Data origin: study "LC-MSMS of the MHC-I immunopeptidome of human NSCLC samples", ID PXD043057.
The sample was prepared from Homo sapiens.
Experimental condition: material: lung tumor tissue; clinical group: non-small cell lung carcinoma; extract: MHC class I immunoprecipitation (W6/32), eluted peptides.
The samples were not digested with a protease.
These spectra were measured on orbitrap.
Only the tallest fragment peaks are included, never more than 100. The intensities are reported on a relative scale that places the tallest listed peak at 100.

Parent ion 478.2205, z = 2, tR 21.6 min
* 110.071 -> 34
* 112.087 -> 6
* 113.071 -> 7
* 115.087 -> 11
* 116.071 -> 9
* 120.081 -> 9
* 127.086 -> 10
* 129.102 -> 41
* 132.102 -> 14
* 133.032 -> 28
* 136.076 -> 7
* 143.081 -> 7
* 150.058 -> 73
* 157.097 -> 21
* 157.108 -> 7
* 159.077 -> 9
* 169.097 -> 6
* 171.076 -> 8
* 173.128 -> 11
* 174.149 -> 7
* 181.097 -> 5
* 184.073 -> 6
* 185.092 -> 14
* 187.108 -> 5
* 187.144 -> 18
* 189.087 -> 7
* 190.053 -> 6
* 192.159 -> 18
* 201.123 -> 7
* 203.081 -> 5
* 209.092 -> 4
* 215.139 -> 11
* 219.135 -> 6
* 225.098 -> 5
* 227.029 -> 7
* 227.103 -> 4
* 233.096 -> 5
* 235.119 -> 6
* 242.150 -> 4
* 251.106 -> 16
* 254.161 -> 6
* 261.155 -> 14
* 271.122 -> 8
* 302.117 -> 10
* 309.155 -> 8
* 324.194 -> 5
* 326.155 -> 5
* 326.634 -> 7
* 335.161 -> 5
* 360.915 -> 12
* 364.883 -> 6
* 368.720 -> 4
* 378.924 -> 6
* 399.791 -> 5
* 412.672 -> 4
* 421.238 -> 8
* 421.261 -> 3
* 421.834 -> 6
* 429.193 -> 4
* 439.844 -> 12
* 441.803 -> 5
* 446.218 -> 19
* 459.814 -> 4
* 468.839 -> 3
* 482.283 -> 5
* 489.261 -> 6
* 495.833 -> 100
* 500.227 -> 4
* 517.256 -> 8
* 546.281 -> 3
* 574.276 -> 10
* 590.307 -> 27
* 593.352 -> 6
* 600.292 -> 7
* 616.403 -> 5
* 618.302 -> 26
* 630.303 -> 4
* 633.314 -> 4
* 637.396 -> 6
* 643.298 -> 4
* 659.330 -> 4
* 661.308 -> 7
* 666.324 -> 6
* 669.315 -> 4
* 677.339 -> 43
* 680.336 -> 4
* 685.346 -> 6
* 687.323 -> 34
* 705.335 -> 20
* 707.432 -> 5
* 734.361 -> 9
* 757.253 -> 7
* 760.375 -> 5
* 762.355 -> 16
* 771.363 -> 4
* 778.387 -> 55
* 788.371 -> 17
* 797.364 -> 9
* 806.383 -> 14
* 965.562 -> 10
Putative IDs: {"GTMRATSTM": 0.99}
Mods: none; Molecular formula: C36H66N12O14S2; Precursor mass error: +0.2 ppm; Explained intensity: 35%; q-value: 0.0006; Species: Homo sapiens; Observed mass: 954.426 Da; Residues the ladder does not order: G1-T2
Assigned peaks: {"R-NH3 immonium": 112.087, "y1": 150.058, "b2": 159.077, "y2-H2O": 233.096, "y2": 251.106, "b4-NH3": 429.193, "b4": 446.218, "a5": 489.261, "b5-NH3": 500.227, "b5": 517.256, "a6": 590.307, "b6-H2O": 600.292, "b6": 618.302, "y6": 666.324, "a7": 677.339, "b7-H2O": 687.323, "b7": 705.335, "a8": 778.387, "b8-H2O": 788.371, "y7": 797.364, "b8": 806.383}